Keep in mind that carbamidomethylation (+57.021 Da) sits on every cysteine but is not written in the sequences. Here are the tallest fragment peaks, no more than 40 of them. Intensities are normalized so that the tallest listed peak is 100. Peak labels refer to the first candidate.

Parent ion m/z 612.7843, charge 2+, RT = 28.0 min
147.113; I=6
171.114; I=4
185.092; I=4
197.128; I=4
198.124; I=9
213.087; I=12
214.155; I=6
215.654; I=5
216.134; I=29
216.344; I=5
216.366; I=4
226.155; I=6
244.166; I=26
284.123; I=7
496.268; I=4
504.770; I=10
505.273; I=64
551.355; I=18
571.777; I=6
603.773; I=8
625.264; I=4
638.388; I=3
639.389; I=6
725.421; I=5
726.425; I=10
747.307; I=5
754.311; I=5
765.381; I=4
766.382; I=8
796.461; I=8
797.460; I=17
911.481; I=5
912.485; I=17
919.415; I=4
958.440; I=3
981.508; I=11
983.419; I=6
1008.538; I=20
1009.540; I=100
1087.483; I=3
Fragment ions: y1+ +K (147.113) | y5+ (625.264) | y6+ +E (754.311) | y8+ +TQ (983.419) | y8-CH4SO+ (919.415) | a2+ (214.155) | precursor-H2O++ (603.773)
Possible sequences:
1. QLTQEMM(ox)AEK, probability 50%
2. QLTQEM(ox)MAEK, probability 40%

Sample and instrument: Organism: Bos taurus. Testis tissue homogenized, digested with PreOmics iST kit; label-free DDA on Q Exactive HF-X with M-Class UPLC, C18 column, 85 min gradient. Conditions of this sample: material: testes parenchyma. The peptides result from digestion with trypsin. The method of fragmentation was HCD.